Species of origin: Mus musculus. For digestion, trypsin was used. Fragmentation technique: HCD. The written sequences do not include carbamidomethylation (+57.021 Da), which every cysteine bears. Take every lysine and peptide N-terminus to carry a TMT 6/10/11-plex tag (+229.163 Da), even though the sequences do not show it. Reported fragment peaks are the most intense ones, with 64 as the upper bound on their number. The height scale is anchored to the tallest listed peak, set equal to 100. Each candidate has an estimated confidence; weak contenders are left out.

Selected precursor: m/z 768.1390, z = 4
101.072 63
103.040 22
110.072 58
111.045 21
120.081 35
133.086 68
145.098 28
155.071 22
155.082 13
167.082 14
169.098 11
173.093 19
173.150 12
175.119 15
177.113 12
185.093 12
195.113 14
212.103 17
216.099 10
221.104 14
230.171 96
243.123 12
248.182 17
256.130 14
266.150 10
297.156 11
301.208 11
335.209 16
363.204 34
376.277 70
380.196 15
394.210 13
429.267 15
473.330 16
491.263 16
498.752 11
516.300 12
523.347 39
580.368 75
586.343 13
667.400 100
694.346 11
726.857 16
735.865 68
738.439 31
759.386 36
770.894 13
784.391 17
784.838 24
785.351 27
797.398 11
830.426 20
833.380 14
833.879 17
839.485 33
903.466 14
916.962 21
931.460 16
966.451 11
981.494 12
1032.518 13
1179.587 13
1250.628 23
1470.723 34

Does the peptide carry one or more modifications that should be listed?
Yes, this peptide has phosphorylation on T12.

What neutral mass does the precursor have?
In daltons, 3068.527, from (m/z − 1.00728) × 4.

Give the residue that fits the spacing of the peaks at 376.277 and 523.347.
Peak-to-peak difference 147.070; matches phenylalanine (F), residue mass 147.068.

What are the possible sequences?
AQSQDATTFAHT(+79.97)PPPAQTATASGFK (firm, 99%)

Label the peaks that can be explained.
imm. Q: 101.072
imm. H: 110.072
imm. F: 120.081
internal-AT-CO: 145.098
internal-AT-H2O: 155.082
internal-PA: 169.098
internal-AT: 173.093
internal-PP: 195.113
internal-QS: 216.099
cleaved tag: 230.171
internal-PPA: 266.150
internal-PAQ: 297.156
b1: 301.208
internal-PPPA: 363.204
y1: 376.277
internal-PPAQ: 394.210
b2: 429.267
internal-PPPAQ: 491.263
b3: 516.300
y2: 523.347
y3: 580.368
y4: 667.400
b11++: 694.346
b12-H3PO4++: 735.865
y5: 738.439
b5: 759.386
b13-H3PO4++: 784.391
b6: 830.426
b13++: 833.380
b13++ isotope: 833.879
y6: 839.485
b16-H3PO4++: 916.962
b8: 1032.518
b9: 1179.587
b10: 1250.628
b12-H3PO4: 1470.723

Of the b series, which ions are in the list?
b1, b2, b3, b5, b6, b8, b9, b10, b11 and b13.

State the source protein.
Histone-lysine N-methyltransferase SETD1B (Setd1b, Q8CFT2), residues 361 to 385.